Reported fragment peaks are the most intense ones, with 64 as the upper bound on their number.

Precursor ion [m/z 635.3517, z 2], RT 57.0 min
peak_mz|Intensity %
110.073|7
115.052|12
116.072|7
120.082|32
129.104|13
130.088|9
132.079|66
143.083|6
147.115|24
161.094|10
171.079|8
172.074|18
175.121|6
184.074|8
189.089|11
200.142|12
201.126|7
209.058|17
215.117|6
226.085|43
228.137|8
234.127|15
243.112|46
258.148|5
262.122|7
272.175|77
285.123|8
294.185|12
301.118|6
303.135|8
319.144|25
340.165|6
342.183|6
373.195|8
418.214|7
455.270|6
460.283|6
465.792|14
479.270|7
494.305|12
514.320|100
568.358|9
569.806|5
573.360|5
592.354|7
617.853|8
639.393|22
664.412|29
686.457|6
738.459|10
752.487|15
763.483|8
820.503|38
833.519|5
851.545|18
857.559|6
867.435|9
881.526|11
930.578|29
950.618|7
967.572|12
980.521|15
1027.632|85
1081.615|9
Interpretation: STNFGVGISIFK (0.99)
Error: +9.7 ppm
Share of listed intensity explained: 26%
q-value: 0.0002
Observed mass: 1268.689 Da
Order not shown by the fragments: S1-T2, G7-I8, S9-I10
Ion assignments: F immonium = 120.08; y1-H2O = 129.10; y1-NH3 = 130.09; y1 = 147.12; a2 = 161.09; b2-H2O = 171.08; b2 = 189.09; int(GIS) = 258.15; b3-H2O = 285.12; y2 = 294.19; b3 = 303.14; int(NFG) = 319.14; int(NFGV) = 418.21; y4 = 494.31; y6 = 664.41; y7 = 763.48; y8 = 820.50; y9 = 967.57; y10 = 1081.62
Further peaks fit a co-eluting peptide: NQPPFLLAIEK, charge 2, m/z 635.37; its peaks: b2 = 243.11; b3 = 340.17; y4 = 460.28; y6 = 686.46; y7 = 833.52; y8 = 930.58; y9 = 1027.63

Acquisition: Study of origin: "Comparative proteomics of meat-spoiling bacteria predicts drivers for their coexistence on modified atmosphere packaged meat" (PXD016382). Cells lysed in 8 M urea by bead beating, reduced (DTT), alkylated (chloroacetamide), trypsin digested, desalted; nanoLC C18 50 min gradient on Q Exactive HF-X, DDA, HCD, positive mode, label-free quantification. Proteolytic enzyme: trypsin. Recorded with HCD fragmentation (instrument: Q Exactive HF-X).